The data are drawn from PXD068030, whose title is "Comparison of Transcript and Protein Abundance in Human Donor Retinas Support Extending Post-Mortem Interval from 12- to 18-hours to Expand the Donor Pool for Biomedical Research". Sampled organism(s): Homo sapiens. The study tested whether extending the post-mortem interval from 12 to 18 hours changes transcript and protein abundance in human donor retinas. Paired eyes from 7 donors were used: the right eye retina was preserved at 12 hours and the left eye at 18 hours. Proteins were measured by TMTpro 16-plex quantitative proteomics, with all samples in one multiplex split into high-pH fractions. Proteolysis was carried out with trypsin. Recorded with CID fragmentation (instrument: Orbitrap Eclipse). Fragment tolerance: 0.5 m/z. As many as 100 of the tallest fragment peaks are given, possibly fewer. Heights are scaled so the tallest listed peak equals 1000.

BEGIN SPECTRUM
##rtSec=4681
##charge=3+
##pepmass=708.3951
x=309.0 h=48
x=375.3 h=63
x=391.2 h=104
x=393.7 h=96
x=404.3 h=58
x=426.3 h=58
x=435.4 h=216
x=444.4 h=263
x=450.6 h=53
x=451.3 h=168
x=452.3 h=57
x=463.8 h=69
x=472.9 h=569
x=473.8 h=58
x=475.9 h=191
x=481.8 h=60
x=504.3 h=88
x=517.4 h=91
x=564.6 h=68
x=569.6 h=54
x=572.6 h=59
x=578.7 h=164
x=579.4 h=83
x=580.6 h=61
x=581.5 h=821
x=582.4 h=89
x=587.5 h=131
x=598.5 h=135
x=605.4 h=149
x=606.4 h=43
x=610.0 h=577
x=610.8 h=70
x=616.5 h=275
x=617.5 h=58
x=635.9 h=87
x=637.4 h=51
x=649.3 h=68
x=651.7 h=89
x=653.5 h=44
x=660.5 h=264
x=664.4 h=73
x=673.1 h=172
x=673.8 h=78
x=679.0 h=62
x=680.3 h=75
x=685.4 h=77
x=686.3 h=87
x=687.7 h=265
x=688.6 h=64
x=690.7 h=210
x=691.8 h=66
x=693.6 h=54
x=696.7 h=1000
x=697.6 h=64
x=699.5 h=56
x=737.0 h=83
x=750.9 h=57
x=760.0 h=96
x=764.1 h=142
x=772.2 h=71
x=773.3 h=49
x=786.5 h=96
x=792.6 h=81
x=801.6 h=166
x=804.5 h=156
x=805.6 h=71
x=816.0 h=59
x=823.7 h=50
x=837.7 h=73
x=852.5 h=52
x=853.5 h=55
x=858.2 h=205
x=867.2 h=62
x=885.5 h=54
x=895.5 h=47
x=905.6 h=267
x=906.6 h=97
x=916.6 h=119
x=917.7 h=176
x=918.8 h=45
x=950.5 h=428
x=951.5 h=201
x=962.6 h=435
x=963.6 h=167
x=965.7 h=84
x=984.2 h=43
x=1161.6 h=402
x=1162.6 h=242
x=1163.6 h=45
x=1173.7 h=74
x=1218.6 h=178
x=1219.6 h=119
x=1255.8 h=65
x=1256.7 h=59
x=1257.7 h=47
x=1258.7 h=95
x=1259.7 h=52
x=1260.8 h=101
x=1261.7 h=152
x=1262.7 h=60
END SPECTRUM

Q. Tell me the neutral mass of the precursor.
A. In daltons, 2122.163, from (m/z − 1.00728) × 3.

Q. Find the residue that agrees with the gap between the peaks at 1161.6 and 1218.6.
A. The separation is 57.0, consistent with glycine (G) at residue mass 57.0.

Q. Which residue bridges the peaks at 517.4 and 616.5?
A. gap=99.1; residue=valine (V); residue mass=99.1

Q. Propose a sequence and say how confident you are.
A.
1. [+304.2071]-VIVSTTGPNPFTTLTDR, 0.99

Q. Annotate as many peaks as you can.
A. 581.5 is y10++, 610.0 is y11++, 962.6 is b7, 950.5 is y8, 1161.6 is y10, 616.5 is b3, 905.6 is b6, 660.5 is y12++, 1162.6 is y10 isotope, 858.2 is b14-H2O++, 951.5 is y8 isotope, 475.9 is y8++, 1218.6 is y11, 917.7 is b15++, 963.6 is b7 isotope, 801.6 is b13-H2O++, 804.5 is b5, 605.4 is y5, 598.5 is b3-H2O, 587.5 is b9++, 1219.6 is y11 isotope, 391.2 is y3, 906.6 is b6 isotope, 760.0 is b12++, 786.5 is b5-H2O, 517.4 is b2, 504.3 is y4, 635.9 is b10++, 1173.7 is b9, 805.6 is b5 isotope, 867.2 is b14++, 404.3 is b1, 617.5 is b3 isotope, 853.5 is y7, 606.4 is y5 isotope

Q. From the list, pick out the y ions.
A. y3, y4, y5, y7, y8, y10, y11 and y12.